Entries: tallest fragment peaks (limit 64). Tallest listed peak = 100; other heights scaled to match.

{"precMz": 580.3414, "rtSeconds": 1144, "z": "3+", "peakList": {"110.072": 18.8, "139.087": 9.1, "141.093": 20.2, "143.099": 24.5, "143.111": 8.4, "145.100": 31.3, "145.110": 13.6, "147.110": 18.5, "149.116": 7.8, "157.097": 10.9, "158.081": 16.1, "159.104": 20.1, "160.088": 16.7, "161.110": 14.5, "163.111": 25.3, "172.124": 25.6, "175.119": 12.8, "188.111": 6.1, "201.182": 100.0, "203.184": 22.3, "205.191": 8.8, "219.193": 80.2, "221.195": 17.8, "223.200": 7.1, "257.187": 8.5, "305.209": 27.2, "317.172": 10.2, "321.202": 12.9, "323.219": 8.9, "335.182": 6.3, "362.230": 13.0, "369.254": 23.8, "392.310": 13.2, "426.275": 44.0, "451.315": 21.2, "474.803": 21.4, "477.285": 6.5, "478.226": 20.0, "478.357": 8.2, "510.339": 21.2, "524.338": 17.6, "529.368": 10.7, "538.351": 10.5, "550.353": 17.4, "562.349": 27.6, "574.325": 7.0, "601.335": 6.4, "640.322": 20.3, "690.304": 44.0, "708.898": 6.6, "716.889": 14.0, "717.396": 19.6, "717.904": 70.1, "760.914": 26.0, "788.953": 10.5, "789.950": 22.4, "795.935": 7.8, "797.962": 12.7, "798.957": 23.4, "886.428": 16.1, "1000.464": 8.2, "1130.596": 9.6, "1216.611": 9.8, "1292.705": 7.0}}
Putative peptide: (itraq8)-GYDK(itraq8)ESK(itraq8)
P(correct): 0.45
Measured neutral mass: 1738.002 Da
Interpreted peaks: 451.315 -> y1, 640.322 -> b3, 550.353 -> y4^2, 362.230 -> b1, 538.351 -> y2, 601.335 -> b5^2

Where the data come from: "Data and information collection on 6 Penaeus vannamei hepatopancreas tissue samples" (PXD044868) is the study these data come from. The sample comes from Penaeus vannamei. Recorded for this sample: material: hepatopancreas; treatment: white spot syndrome virus infection; time: 12 h post infection. The peptides come from proteins digested with trypsin. Source instrument: Q Exactive HF.